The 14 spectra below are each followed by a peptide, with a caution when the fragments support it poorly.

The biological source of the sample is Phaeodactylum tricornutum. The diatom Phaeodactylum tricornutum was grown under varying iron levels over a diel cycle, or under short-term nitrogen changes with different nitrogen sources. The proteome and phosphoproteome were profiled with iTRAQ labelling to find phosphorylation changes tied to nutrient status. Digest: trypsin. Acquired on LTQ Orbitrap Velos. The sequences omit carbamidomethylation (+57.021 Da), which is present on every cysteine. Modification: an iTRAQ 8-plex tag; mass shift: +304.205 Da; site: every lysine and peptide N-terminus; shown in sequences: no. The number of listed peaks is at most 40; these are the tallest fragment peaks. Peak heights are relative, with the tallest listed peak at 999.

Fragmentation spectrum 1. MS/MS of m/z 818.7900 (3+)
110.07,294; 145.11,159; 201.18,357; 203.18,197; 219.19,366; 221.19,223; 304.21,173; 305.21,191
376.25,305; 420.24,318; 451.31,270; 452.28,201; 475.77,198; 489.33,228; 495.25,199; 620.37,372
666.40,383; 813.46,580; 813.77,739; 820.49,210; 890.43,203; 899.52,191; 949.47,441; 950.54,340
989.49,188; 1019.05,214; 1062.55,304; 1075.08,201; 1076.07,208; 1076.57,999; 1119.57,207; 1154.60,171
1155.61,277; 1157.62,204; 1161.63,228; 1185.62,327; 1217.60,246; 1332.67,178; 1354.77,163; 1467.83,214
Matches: {"ALTEDDLVTLQHFSQK as its M+1 isotope": "98%"}
Chemical formula: C95[13C]14H177N27[15N]2O34; Calculated monoisotopic mass: 2452.3423 Da; Source protein: Pre-mRNA-processing factor 19 (PTTT1_LOCUS17668, A0A8J9S4K9); Residues: 51-66
Matched peaks: 110.07 imm(H); 305.21 cleaved tag; 376.25 b_1; 451.31 y_1; 475.77 y_5++; 489.33 b_2; 666.40 y_3; 813.46 y_4; 949.47 b_6; 950.54 y_5; 1062.55 b_7; 1161.63 b_8

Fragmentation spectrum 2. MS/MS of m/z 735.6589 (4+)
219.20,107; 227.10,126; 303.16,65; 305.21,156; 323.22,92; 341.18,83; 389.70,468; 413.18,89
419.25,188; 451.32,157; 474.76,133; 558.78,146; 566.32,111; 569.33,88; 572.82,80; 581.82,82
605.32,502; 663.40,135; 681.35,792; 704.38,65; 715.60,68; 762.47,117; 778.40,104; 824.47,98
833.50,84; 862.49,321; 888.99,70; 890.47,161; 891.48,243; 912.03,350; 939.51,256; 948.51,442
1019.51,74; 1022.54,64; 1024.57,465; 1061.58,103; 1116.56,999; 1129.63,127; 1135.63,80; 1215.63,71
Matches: {"NFDPLGLTEKVPEWVPWFR as its M+1 isotope": "99%"}
Chemical formula: C127[13C]14H208N32[15N]2O34; Calculated monoisotopic mass: 2937.6003 Da; Source protein: Protein fucoxanthin chlorophyll a/c protein (Lhcr13, B7G502); Residues: 58-76
Matched peaks: 227.10 internal PE; 303.16 y_4++; 305.21 cleaved tag; 413.18 internal PEW; 419.25 b_1; 558.78 y_8++; 566.32 b_2; 605.32 y_4; 663.40 internal TEK; 681.35 b_3; 704.38 y_5; 762.47 internal TEKV; 778.40 b_4; 824.47 y_10++; 862.49 b_10++; 888.99 y_11++; 890.47 y_6; 891.48 b_5; 912.03 b_11++; 939.51 y_12++; 948.51 b_6; 1019.51 y_7; 1024.57 y_14++; 1061.58 b_7; 1116.56 y_8; 1129.63 y_16++; 1215.63 y_9

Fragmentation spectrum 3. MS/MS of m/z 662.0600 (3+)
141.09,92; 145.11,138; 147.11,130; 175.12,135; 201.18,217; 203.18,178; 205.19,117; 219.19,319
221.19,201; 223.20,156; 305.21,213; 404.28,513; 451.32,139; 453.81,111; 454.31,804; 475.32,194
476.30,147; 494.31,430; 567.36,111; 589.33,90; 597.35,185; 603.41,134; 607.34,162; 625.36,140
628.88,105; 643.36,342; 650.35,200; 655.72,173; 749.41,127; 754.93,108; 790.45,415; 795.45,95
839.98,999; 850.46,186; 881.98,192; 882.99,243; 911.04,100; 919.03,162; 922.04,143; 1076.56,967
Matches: {"VAKPETVTSISSR as its M+1 isotope": "99%"}
Chemical formula: C72[13C]14H151N23[15N]2O27; Calculated monoisotopic mass: 1982.1622 Da; Source protein: TNase-like domain-containing protein (PHATRDRAFT_50440, B7GE46); Residues: 911-923
Matched peaks: 175.12 y_1; 404.28 b_1; 454.31 b_3++; 475.32 b_2; 567.36 b_5++; 650.35 y_6; 655.72 precursor-H2O+++; 749.41 y_7; 754.93 y_11++; 790.45 y_12++; 850.46 y_8; 1076.56 y_10

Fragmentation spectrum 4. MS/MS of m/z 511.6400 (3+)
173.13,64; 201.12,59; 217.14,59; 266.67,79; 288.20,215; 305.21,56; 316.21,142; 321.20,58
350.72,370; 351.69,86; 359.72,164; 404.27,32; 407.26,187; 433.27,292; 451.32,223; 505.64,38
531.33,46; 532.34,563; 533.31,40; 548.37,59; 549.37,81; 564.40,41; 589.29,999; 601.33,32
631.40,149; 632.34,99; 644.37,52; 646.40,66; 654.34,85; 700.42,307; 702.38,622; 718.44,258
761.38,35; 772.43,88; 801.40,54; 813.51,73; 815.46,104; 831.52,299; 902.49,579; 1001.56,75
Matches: {"QVVSILGEN(deam)IR": "98%"}
Chemical formula: C60[13C]7H117N18[15N]O21; Calculated monoisotopic mass: 1531.8877 Da; Source protein: Elongation factor Ts, chloroplastic (tsf, Q9TK50); Residues: 179-189
Matched peaks: 173.13 internal SI-CO; 201.12 internal SI; 288.20 y_2; 305.21 cleaved tag; 351.69 y_6++; 433.27 b_1; 505.64 precursor-H2O+++; 532.34 b_2; 589.29 y_5; 631.40 b_3; 700.42 b_4-H2O; 702.38 y_6; 718.44 b_4; 813.51 b_5-H2O; 815.46 y_7; 831.52 b_5; 902.49 y_8; 1001.56 y_9

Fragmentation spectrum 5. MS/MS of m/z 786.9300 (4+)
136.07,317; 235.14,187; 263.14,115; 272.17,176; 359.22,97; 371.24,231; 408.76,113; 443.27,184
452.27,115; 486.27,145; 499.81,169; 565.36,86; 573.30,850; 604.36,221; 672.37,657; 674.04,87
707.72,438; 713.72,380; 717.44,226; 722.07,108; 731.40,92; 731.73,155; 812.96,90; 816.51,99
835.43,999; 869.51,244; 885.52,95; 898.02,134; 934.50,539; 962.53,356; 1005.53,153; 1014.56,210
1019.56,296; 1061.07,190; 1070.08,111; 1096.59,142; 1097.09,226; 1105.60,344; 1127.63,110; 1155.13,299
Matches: {"DALIVSLLDAAHTLGENTAVYVSDVPR as its M+1 isotope": "99%"}
Chemical formula: C132[13C]7H227N36[15N]O45; Calculated monoisotopic mass: 3142.6817 Da; Source protein: Cyclic nucleotide-binding domain-containing protein (PHATRDRAFT_35971, B7G010); Residues: 496-522
Matched peaks: 136.07 imm(Y); 235.14 internal VY-CO; 263.14 internal VY; 272.17 y_2; 371.24 y_3; 486.27 y_4; 573.30 y_5; 604.36 b_3; 672.37 y_6; 717.44 b_4; 812.96 b_13++; 816.51 b_5; 835.43 y_7; 869.51 b_14++; 898.02 b_15++; 934.50 y_8; 962.53 b_16++; 1005.53 y_9; 1019.56 b_17++; 1061.07 b_18-H2O++; 1070.08 b_18++; 1096.59 b_19-H2O++; 1097.09 b_19-NH3++; 1105.60 b_19++; 1155.13 b_20++

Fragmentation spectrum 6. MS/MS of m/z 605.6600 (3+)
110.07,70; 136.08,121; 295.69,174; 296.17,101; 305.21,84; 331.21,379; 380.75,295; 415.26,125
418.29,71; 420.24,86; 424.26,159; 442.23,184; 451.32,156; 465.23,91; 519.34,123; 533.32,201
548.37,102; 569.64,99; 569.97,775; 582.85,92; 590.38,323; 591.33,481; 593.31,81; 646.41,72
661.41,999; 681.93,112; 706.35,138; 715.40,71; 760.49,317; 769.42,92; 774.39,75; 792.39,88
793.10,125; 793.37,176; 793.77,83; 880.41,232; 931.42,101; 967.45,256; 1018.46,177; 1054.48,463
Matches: {"TLAAVSSSSDPTAFR as its M+1 isotope": "98%"}
Chemical formula: C71[13C]7H128N21[15N]O27; Calculated monoisotopic mass: 1812.9524 Da; Source protein: Ornithine aminotransferase (PTTT1_LOCUS13713, A0A8J9X2E1); Residues: 179-193
Matched peaks: 296.17 y_5++; 519.34 b_2; 590.38 b_3; 591.33 y_5; 661.41 b_4; 706.35 y_6; 760.49 b_5; 880.41 y_8; 967.45 y_9; 1054.48 y_10

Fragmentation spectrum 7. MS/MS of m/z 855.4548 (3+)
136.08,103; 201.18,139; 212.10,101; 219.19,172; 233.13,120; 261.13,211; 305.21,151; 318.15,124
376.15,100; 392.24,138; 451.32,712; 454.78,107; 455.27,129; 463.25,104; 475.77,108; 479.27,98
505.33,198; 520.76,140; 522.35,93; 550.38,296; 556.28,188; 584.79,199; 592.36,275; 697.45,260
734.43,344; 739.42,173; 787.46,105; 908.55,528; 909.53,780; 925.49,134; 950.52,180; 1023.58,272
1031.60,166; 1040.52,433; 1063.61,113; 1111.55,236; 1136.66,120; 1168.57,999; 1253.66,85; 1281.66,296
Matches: {"SSIFDADAGIM(ox)LN(deam)PNFVK": "65%", "SSIFDADAGIM(ox)LNPN(deam)FVK": "35%"}
These differ only in where the modification sits.
Source protein: Glyceraldehyde-3-phosphate dehydrogenase (GapC1, Q9M7R4); Residues: 331-348
Matched peaks (best match): 212.10 internal PN; 233.13 internal IM(ox)-CO; 261.13 internal IM(ox); 305.21 cleaved tag; 318.15 internal GIM(ox); 376.15 internal M(ox)LN(deam); 392.24 b_1; 451.32 y_1; 454.78 y_5++; 479.27 b_2; 550.38 y_2; 592.36 b_3; 697.45 y_3; 739.42 b_4; 908.55 y_5; 925.49 b_6; 1023.58 y_6; 1040.52 b_7; 1111.55 b_8; 1136.66 y_7; 1168.57 b_9; 1253.66 a_10; 1281.66 b_10

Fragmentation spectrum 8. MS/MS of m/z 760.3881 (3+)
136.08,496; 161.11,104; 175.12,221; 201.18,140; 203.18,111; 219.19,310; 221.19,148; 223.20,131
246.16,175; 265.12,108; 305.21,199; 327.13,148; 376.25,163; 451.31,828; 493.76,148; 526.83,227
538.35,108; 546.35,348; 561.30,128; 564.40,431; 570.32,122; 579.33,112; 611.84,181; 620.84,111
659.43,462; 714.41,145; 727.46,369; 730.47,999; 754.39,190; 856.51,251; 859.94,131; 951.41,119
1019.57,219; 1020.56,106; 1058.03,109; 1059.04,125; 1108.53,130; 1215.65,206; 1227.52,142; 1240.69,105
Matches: {"GPWM(ox)SSAAIQDEFSK as its M+1 isotope": "25%", "GPWM(ox)SSAAIQ(deam)DEFSK": "5%"}
The extra dalton could be deamidation or an isotope peak.
Matched peaks (best match): 451.31 y_1; 538.35 y_2; 754.39 precursor-NH3+++; 1108.53 b_8

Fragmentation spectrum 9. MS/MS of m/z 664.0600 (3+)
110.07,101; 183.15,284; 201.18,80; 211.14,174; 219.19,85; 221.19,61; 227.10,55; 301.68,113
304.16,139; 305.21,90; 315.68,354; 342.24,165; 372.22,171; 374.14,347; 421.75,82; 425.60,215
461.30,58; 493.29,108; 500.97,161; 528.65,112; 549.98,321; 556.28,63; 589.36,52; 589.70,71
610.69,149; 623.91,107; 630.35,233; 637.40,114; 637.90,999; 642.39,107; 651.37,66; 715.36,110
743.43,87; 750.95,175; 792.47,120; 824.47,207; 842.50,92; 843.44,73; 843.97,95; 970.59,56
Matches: {"TSHIVKPEM(ox)PIL as its M+1 isotope": "99%"}
Chemical formula: C76[13C]14H153N21[15N]2O24S; Calculated monoisotopic mass: 1988.1590 Da; Source protein: ATP-dependent Clp protease proteolytic subunit (PTTT1_LOCUS34714, A0A8J9X4G3); Residues: 127-138
Matched peaks: 110.07 imm(H); 183.15 internal PI-CO; 211.14 internal PI; 227.10 internal PE; 315.68 b_3++; 342.24 y_3; 372.22 b_4++; 374.14 internal PEM(ox); 421.75 b_5++; 493.29 b_2; 630.35 b_3; 637.90 b_6++; 642.39 precursor-CH4SO+++; 651.37 y_6-CH4SO; 715.36 y_6; 743.43 b_4; 750.95 b_8++; 824.47 b_9++; 842.50 b_5

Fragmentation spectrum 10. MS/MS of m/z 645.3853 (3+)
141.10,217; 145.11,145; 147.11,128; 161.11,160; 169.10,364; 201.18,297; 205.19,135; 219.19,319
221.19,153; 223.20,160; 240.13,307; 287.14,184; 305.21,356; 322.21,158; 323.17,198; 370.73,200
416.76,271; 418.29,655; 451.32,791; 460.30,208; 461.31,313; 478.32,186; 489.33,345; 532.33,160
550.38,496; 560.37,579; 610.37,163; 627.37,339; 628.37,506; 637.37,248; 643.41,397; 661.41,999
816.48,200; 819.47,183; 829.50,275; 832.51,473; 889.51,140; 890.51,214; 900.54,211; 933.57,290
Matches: {"IAATPAATTAT(-h2o)QVK": "80%"}
Matched peaks: 141.10 internal PA-CO; 169.10 internal PA; 240.13 internal PAA; 305.21 cleaved tag; 416.76 y_5++; 418.29 b_1; 451.32 y_1; 489.33 b_2; 550.38 y_2; 560.37 b_3; 628.37 y_10-H2O++; 637.37 y_10++; 643.41 b_4-H2O; 661.41 b_4; 829.50 b_6; 832.51 y_5; 900.54 b_7; 933.57 y_6

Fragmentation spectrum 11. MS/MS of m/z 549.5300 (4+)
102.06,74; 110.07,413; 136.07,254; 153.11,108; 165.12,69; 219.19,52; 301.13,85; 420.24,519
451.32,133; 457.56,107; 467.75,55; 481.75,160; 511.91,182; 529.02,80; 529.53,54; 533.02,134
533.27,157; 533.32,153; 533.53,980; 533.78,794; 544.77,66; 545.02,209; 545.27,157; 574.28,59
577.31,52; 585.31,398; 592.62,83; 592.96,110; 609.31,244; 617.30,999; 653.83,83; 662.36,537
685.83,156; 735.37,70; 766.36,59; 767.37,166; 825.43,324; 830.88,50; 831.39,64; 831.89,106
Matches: {"DLEYHPLRDEM(ox)W(ox)VR": "25%", "DLEYHP(ox)LRDEM(ox)WVR": "10%"}
These differ only in where the modification sits.
Matched peaks (best match): 102.06 imm(E); 110.07 imm(H); 136.07 imm(Y); 301.13 internal YH; 420.24 b_1; 457.56 y_10+++; 481.75 b_5++; 511.91 y_11+++; 533.32 b_2; 533.53 precursor-CH4SO++++; 533.78 precursor-CH4SO++++ isotope; 545.02 precursor-H2O++++; 545.27 precursor-NH3++++; 585.31 y_9-CH4SO++; 592.62 y_13+++; 592.96 y_13+++ isotope; 617.30 y_9++; 653.83 y_10-CH4SO++; 662.36 b_3; 685.83 y_10++; 735.37 y_11-CH4SO++; 767.37 y_11++; 825.43 b_4; 831.89 y_12++

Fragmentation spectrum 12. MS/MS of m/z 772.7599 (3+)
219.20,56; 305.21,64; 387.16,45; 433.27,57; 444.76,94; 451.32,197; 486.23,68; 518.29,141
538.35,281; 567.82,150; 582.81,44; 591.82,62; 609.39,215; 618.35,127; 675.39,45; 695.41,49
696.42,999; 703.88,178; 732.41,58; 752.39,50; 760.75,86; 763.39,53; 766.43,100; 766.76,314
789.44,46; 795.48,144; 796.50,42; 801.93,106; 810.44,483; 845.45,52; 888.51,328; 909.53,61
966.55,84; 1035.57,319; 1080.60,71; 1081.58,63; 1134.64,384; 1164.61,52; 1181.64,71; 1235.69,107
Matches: {"QLEGGVFVTNGNVSASK as its M+1 isotope": "95%"}
Chemical formula: C87[13C]14H167N27[15N]2O32; Calculated monoisotopic mass: 2314.2742 Da; Source protein: Nop domain-containing protein (PHATRDRAFT_19552, B7FW92); Residues: 412-428
Matched peaks: 305.21 cleaved tag; 387.16 internal TNGN; 433.27 b_1; 451.32 y_1; 538.35 y_2; 582.81 y_9-NH3++; 609.39 y_3; 675.39 b_3; 696.42 y_4; 732.41 b_4; 766.43 precursor-H2O+++; 766.76 precursor-NH3+++; 789.44 b_5; 795.48 y_5; 888.51 b_6; 909.53 y_6; 966.55 y_7; 1035.57 b_7; 1080.60 y_8; 1134.64 b_8; 1164.61 y_9-NH3; 1181.64 y_9; 1235.69 b_9

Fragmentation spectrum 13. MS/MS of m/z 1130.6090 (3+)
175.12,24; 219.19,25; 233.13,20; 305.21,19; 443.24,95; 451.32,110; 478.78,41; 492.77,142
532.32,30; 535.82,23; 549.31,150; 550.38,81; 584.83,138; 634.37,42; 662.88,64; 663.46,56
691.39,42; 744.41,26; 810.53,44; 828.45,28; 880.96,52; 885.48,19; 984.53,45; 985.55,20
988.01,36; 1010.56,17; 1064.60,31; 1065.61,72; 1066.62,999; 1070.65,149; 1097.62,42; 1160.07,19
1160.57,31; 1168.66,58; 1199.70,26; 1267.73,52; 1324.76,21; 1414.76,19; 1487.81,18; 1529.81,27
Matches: {"ASIDHGVLAVGYGTDVDTNEPYFLVK as its M+1 isotope": "99%"}
Chemical formula: C140[13C]14H238N36[15N]2O47; Calculated monoisotopic mass: 3387.7812 Da; Source protein: Cysteine protease (PHATRDRAFT_25433, B7FSZ7); Residues: 297-322
Matched peaks: 443.24 b_6++; 451.32 y_1; 492.77 b_7++; 535.82 y_6++; 549.31 b_8++; 550.38 y_2; 584.83 b_9++; 634.37 b_10++; 662.88 b_11++; 663.46 y_3; 691.39 b_4; 744.41 b_12++; 810.53 y_4; 828.45 b_5; 880.96 b_15++; 885.48 b_6; 984.53 b_7; 988.01 b_17++; 1070.65 y_6; 1097.62 b_8; 1160.07 b_20++; 1160.57 b_20++ isotope; 1168.66 b_9; 1199.70 y_7; 1267.73 b_10; 1324.76 b_11; 1414.76 y_9; 1487.81 b_12; 1529.81 y_10

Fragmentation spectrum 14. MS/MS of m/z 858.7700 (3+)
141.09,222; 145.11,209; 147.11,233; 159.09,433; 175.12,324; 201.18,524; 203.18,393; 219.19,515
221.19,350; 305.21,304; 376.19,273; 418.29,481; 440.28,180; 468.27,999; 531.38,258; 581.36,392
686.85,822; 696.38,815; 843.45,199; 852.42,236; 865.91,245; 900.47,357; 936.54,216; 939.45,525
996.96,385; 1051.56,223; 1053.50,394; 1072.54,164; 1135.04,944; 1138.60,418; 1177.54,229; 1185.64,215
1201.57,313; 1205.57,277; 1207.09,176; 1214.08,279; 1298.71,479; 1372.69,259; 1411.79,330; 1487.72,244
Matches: {"YIDFGWDSFSDEEKAR as its M+1 isotope": "99%"}
Chemical formula: C103[13C]14H169N27[15N]2O36; Calculated monoisotopic mass: 2572.2695 Da; Source protein: Protein fucoxanthin chlorophyll a/c protein (PTTT1_LOCUS16897, A0A8J9S4P9); Residues: 152-167
Matched peaks: 159.09 imm(W); 175.12 y_1; 305.21 cleaved tag; 440.28 a_1; 468.27 b_1; 581.36 b_2; 686.85 y_9++; 696.38 b_3; 843.45 b_4; 852.42 precursor-H2O+++; 865.91 y_12++; 900.47 b_5; 936.54 y_5; 939.45 y_13++; 996.96 y_14++; 1051.56 y_6; 1053.50 y_15++; 1138.60 y_7; 1201.57 b_7; 1372.69 y_9; 1487.72 y_10